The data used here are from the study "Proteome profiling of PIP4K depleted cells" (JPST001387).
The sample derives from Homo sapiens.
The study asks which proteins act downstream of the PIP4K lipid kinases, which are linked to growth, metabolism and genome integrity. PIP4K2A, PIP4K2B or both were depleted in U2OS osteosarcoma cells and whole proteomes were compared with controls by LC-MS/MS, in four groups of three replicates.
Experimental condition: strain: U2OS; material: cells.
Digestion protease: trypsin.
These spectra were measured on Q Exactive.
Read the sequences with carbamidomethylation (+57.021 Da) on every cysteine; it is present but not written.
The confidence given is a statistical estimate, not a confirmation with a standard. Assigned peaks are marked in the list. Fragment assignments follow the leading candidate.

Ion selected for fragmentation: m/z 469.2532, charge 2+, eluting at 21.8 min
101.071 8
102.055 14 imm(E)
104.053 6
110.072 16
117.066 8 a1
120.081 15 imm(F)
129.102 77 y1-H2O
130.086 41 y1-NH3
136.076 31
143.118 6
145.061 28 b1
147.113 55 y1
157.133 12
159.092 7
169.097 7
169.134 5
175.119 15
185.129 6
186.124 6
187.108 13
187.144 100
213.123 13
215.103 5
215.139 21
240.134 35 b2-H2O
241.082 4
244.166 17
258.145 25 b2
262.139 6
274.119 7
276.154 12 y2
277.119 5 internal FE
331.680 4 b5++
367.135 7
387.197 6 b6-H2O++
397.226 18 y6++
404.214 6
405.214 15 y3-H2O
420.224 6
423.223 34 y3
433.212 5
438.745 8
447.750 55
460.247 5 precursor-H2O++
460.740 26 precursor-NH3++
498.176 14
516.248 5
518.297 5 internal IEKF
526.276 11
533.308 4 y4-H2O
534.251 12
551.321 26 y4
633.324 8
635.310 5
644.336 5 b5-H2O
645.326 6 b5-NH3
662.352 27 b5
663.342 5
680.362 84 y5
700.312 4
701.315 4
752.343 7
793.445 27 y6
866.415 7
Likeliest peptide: [Carbamyl]-TIEKFEK [strong]
Elemental formula: C42H68N10O14; Calculated mass: 936.4916 Da; Share of listed intensity explained: 56%